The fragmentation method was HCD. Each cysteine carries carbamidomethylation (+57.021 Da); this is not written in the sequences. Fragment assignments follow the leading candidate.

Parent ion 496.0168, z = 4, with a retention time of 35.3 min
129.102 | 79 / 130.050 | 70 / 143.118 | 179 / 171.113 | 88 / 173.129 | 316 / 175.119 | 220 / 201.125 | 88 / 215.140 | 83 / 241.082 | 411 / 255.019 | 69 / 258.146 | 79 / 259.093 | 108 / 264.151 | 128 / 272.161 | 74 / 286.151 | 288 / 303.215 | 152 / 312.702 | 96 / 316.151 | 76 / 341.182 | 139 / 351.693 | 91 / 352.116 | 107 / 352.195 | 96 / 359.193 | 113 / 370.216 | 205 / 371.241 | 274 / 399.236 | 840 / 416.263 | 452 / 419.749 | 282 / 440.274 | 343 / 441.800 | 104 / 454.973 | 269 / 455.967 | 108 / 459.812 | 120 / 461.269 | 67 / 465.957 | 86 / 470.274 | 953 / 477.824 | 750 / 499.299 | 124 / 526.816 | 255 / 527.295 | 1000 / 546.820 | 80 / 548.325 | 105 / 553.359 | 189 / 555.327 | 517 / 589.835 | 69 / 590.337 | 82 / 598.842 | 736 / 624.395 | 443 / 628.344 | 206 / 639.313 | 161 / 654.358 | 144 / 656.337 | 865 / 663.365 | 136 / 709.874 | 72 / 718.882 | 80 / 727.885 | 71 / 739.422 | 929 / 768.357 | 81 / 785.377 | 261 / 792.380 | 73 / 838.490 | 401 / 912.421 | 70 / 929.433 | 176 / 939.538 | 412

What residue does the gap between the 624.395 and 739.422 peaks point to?
A residue mass of 115.027, that of aspartate (D), matches the observed gap of 115.027.

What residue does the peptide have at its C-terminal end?
Residue: glycine (G).

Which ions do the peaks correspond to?
int(TV-CO) (173.129), int(TV) (201.125), int(LT) (215.140), int(SGL) (258.146), int(EE) (259.093), b4++ (264.151), int(GLT) (272.161), b2 (286.151), y6++ (312.702), y7++ (370.216), a3 (371.241), b3 (399.236), y8++ (419.749), y4 (440.274), y9-H2O++ (461.269), y9++ (470.274), y10++ (526.816), b4 (527.295), y11-NH3++ (546.820), y5 (553.359), y11++ (555.327), y12-H2O++ (589.835), y12-NH3++ (590.337), y12++ (598.842), y6 (624.395), b5-NH3 (639.313), y13-H2O++ (654.358), b5 (656.337), y13++ (663.365), y14-H2O++ (718.882), y14++ (727.885), y7 (739.422), b6-NH3 (768.357), b6 (785.377), y8 (838.490), b8-NH3 (912.421), b8 (929.433), y9 (939.538)

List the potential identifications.
RELQEESGLTVDALHKVG, very high

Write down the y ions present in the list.
y4, y5, y6, y7, y8, y9, y10, y11, y12, y13 and y14.

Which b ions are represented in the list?
b2, b3, b4, b5, b6 and b8.

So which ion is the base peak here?
m/z 527.295 is assigned as b4, that is, the first 4 residues (RELQ), charge 1+.